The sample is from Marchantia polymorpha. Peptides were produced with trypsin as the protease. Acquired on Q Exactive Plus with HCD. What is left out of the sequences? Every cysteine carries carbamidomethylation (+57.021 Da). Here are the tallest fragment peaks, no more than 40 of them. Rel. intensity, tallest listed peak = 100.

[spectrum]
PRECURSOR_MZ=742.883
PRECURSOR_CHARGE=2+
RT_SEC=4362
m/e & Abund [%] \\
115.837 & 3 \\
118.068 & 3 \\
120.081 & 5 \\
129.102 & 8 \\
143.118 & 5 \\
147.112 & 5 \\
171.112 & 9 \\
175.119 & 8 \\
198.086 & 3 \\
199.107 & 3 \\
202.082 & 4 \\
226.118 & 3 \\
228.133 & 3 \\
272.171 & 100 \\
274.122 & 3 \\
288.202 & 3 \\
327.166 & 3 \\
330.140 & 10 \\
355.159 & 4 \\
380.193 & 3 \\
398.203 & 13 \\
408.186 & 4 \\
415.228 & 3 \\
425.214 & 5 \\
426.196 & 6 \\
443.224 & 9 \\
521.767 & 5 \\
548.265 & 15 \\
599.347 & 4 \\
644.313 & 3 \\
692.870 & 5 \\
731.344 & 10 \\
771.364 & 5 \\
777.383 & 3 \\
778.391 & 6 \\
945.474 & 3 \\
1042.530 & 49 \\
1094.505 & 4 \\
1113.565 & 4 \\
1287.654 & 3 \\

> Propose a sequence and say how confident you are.
LGSNAPTISWADPR
Certainty: 0.90

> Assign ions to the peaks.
{"175.119": "y1+", "272.171": "y2+", "644.313": "y5+", "731.344": "y6+", "945.474": "y8+", "1042.530": "y9+", "521.767": "y9++", "1113.565": "y10+", "171.112": "b2+", "443.224": "b5+", "355.159": "b4-NH3+", "425.214": "b5-H2O+", "426.196": "b5-NH3+", "143.118": "a2+", "415.228": "a5+", "199.107": "int(PT)", "202.082": "int(SN)", "330.140": "int(GSNA)"}